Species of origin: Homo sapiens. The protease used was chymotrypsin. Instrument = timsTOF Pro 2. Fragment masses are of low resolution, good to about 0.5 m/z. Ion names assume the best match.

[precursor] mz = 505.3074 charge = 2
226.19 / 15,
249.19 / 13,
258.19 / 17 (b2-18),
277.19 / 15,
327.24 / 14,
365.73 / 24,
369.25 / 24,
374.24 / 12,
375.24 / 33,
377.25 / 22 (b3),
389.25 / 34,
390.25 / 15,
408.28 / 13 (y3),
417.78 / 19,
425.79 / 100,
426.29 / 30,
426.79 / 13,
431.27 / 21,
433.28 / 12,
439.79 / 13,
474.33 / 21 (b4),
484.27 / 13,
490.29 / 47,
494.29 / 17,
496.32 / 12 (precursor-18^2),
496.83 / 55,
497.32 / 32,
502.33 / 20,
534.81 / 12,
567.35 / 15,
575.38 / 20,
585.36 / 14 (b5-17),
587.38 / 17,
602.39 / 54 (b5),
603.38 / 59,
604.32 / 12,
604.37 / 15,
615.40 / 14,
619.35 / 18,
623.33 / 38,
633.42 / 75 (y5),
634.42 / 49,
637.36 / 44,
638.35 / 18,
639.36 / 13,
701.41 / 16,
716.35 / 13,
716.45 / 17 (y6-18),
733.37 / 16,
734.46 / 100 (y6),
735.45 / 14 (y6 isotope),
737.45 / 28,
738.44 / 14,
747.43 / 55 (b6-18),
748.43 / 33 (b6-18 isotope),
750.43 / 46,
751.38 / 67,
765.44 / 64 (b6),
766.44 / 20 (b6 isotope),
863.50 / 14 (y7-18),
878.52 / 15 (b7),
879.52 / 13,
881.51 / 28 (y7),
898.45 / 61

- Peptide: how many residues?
  It has 8 residues.

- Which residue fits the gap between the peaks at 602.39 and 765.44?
  The gap is 163.05, which matches tyrosine (Y), residue mass 163.06.

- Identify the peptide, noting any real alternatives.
  KFTPKYIL (prob. 99%)

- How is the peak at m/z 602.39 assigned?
  The ion b5 accounts for m/z 602.39: the first 5 residues (KFTPK), charge 1+.